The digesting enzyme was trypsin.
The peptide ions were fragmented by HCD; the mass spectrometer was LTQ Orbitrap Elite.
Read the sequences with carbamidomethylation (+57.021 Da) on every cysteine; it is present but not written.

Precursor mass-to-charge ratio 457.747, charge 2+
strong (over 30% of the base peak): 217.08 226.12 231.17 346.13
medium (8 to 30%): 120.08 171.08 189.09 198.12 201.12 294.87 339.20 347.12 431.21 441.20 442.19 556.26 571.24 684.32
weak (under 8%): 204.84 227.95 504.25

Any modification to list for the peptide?
Negative.

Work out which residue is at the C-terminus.
V, valine.

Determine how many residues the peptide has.
8 residues in total.

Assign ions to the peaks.
231.17 [y2], 217.08 [b2], 346.13 [b3], 556.26 [b5], 684.32 [b6], 441.20 [b4-H2O], 189.09 [a2], 198.12 [int(PQ-CO)], 226.12 [int(PQ)], 339.20 [int(LPQ)]

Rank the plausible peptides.
TDELPQLV, strong

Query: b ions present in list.
b2, b3, b5 and b6.

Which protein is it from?
Fibronectin (FN1, P02751), residues 2082 to 2089.